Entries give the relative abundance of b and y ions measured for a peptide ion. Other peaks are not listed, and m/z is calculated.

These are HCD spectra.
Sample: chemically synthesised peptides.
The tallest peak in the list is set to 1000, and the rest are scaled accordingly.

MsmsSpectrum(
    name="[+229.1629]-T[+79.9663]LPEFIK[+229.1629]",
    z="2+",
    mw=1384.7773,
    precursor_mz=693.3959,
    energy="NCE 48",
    ms2=[(376.276,1000,"y1"),(411.184,210,"b1"),(489.360,320,"y2"),(524.268,20,"b2"),(636.428,280,"y3"),(765.471,110,"y4"),(862.524,270,"y5"),(975.608,30,"y6")]
)

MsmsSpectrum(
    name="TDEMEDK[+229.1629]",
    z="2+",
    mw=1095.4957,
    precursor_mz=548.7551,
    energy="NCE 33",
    ms2=[(217.082,680,"b2"),(346.124,740,"b3"),(376.197,40,"y4^2+"),(376.276,790,"y1"),(477.165,60,"b4"),(491.303,820,"y2"),(620.345,1000,"y3"),(751.386,490,"y4"),(880.428,150,"y5")]
)

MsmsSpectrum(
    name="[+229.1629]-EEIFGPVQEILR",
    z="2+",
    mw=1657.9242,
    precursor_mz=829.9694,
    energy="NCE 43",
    ms2=[(175.119,580,"y1"),(288.203,90,"y2"),(359.213,480,"b1"),(401.287,220,"y3"),(488.255,1000,"b2"),(530.330,50,"y4"),(601.339,440,"b3"),(658.388,30,"y5"),(748.408,280,"b4"),(757.457,20,"y6"),(805.429,610,"b5"),(854.509,90,"y7"),(902.482,40,"b6"),(911.531,190,"y8"),(1001.551,130,"b7"),(1058.599,180,"y9"),(1129.609,50,"b8"),(1171.683,120,"y10"),(1258.652,50,"b9"),(1300.726,110,"y11")]
)

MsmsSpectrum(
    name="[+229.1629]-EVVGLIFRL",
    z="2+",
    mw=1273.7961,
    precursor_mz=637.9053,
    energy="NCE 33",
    ms2=[(132.102,90,"y1"),(288.203,50,"y2"),(331.223,140,"y5^2+"),(359.213,590,"b1"),(435.271,70,"y3"),(458.281,360,"b2"),(557.350,260,"b3"),(572.358,1000,"b8^2+"),(614.371,330,"b4"),(661.440,40,"y5"),(718.461,230,"y6"),(727.455,650,"b5"),(817.529,310,"y7"),(840.539,470,"b6"),(916.598,350,"y8"),(987.608,130,"b7")]
)